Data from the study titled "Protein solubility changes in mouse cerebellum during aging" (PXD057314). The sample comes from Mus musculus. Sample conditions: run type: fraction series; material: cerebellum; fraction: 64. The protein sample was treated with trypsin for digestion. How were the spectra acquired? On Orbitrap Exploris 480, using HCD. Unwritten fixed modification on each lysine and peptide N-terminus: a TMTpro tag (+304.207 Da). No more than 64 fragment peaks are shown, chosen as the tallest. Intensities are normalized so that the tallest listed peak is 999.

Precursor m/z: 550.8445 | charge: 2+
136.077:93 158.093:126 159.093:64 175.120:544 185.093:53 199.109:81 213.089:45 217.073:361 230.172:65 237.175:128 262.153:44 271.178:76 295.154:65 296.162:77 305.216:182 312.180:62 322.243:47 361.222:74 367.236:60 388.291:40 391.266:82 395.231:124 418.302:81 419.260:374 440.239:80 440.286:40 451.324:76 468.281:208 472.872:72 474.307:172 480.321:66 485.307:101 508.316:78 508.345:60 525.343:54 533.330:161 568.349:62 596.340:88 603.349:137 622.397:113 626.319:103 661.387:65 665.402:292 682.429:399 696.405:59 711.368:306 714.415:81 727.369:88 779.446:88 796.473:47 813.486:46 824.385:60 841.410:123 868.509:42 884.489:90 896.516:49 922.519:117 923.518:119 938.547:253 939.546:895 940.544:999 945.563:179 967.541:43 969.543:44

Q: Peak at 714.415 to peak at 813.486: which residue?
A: The gap amounts to 99.071; the matching residue is valine (V) at residue mass 99.068.

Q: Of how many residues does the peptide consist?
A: 7 residues long.

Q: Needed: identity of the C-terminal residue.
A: The residue is arginine (R).

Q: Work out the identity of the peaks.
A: [(175.120, "y(1)"), (682.429, "y(6)"), (419.260, "b(1)"), (714.415, "b(4)"), (813.486, "b(5)"), (158.093, "y(1)-NH3"), (271.178, "y(2)-NH3"), (568.349, "y(5)-NH3"), (665.402, "y(6)-NH3"), (596.340, "b(3)-NH3"), (696.405, "b(4)-H2O"), (391.266, "a(1)"), (296.162, "int(PPT)"), (395.231, "int(PPTV)"), (508.316, "int(PPTVL)"), (305.216, "tag ion")]

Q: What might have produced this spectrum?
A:
- NPPTVLR, 0.90

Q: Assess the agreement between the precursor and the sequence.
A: Taking 550.8410 as the calculated m/z, the error equals +6.4 ppm.

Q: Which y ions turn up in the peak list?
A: y1 and y6.